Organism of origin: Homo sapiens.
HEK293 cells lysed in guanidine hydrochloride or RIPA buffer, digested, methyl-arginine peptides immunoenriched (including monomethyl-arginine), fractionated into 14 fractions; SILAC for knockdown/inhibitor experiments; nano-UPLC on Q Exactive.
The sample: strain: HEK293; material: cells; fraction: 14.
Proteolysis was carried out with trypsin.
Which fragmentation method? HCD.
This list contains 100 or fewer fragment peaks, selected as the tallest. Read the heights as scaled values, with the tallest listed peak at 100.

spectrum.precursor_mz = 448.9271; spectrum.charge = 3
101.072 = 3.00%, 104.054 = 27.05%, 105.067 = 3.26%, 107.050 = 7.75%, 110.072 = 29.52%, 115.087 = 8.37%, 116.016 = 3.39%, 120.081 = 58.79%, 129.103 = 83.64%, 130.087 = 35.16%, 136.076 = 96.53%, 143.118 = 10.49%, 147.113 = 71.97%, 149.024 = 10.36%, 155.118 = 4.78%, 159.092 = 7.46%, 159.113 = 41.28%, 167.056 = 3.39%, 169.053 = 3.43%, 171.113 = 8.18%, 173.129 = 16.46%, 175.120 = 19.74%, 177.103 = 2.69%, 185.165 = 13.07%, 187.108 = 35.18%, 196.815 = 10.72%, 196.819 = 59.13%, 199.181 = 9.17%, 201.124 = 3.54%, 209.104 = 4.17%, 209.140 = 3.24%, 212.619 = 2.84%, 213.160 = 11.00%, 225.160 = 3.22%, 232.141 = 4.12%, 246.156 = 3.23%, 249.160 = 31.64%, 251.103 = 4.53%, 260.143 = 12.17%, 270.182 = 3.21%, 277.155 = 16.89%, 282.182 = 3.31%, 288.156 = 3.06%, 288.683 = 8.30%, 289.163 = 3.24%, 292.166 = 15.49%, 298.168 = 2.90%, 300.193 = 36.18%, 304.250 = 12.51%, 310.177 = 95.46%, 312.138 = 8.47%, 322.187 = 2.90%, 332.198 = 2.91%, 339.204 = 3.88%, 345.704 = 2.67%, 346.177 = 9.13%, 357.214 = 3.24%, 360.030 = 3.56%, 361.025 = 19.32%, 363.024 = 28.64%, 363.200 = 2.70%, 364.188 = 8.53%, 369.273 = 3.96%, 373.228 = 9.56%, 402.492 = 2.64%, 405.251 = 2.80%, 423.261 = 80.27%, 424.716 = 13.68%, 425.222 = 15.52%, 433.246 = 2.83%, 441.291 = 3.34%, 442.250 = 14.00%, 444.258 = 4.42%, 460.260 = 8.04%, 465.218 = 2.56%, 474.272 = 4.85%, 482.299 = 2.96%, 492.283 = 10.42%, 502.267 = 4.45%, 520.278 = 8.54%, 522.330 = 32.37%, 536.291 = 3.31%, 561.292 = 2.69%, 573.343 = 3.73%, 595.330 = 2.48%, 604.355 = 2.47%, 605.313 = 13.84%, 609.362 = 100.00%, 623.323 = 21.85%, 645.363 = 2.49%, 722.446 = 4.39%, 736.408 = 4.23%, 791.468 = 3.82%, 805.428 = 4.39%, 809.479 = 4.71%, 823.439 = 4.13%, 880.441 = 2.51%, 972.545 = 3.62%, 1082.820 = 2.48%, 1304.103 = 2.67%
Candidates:
1. MKLYSLSVLYK | secure
Mods: none; Chemical formula: C64H105N13O16S; Monoisotopic mass: 1343.7523 Da; Error: +5.3 ppm; Bond coverage: 9 of 10; Species: Homo sapiens; Observed mass: 1343.759 Da; Residues the ladder does not order: M1-K2
Ion assignments: 147.113: y1 | 310.177: y2 | 423.261: y3 | 522.330: y4 | 609.362: y5 | 722.446: y6 | 809.479: y7 | 972.545: y8 | 260.143: b2 | 373.228: b3 | 536.291: b4 | 623.323: b5 | 736.408: b6 | 823.439: b7 | 129.103: y1-H2O | 130.087: y1-NH3 | 292.166: y2-H2O | 405.251: y3-H2O | 791.468: y7-H2O | 605.313: b5-H2O | 805.428: b7-H2O | 595.330: a5 | 159.113: int SV-CO | 173.129: int SL-CO | 185.165: int VL-CO | 187.108: int SV | 201.124: int SL | 213.160: int VL | 249.160: int LY-CO | 251.103: int YS | 277.155: int LY | 282.182: int LSV-H2O | 288.156: int SLS | 300.193: int LSV | 346.177: int LYS-H2O | 364.188: int LYS | 492.283: int KLYS | 104.054: immonium M | 136.076: immonium Y